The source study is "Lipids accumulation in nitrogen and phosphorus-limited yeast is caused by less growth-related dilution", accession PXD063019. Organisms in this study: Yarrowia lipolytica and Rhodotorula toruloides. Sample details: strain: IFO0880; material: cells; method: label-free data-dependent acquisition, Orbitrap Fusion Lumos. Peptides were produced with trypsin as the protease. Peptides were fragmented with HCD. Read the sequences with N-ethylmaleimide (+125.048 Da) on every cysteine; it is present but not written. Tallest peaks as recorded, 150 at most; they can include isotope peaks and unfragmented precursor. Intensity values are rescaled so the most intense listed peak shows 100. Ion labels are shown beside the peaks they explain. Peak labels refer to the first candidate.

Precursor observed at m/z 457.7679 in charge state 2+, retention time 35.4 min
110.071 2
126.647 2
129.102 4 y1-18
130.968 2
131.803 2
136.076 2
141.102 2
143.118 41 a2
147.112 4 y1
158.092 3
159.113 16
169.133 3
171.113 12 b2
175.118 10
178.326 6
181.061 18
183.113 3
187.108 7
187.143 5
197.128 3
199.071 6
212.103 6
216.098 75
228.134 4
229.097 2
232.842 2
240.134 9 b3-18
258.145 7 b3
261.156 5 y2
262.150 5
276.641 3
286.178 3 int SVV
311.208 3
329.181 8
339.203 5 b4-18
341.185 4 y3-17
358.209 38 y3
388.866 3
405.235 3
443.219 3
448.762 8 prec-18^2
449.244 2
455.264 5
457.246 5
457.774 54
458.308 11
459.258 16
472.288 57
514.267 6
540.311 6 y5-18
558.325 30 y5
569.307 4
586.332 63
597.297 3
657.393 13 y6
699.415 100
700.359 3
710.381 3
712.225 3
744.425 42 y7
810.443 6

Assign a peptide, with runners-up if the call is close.
GLSVVTPNK
Match probability: 0.99

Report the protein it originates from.
Homoserine dehydrogenase (FGENESH: predicted gene_2.156, A0A0K3CD65, Rhodotorula toruloides), residues 260 to 268; the same sequence is also encoded elsewhere (other genes: 3).